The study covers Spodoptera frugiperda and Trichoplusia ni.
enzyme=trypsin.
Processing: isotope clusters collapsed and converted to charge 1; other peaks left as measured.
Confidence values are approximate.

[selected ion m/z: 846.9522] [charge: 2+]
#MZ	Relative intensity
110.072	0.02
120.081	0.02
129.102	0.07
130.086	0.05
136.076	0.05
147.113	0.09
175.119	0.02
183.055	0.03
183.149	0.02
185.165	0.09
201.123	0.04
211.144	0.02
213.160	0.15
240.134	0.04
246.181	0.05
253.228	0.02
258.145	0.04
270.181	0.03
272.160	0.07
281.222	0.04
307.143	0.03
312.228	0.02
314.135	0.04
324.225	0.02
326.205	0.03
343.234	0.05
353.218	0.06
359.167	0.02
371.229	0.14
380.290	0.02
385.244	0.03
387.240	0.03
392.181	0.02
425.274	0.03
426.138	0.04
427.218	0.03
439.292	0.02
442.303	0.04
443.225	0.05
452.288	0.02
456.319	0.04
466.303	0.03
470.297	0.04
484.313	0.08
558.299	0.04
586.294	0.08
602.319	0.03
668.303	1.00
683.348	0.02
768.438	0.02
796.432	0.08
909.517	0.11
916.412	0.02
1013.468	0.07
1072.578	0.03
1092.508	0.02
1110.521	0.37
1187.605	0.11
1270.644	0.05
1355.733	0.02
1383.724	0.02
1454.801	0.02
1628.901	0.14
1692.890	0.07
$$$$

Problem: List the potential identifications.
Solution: SRDQVPILYDM(+15.99)LVK [0.99]

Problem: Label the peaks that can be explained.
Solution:
- 147.11: y1
- 246.18: y2
- 359.17: b3
- 586.29: b5
- 683.35: b6
- 796.43: b7
- 909.52: b8
- 1072.58: b9
- 1187.61: b10
- 129.10: y1-H2O
- 130.09: y1-NH3
- 442.30: y4-CH4SO
- 1270.64: b11-CH4SO
- 1383.72: b12-CH4SO
- 558.30: a5
- 768.44: a7
- 1692.89: p
- 136.08: immonium Y

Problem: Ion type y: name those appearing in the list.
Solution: y1 and y2.

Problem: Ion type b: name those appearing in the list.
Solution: b3, b5, b6, b7, b8, b9 and b10.

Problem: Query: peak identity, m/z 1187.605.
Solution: The peak at m/z 1187.605 belongs to b10, i.e. the first 10 residues (SRDQVPILYD), charge 1+.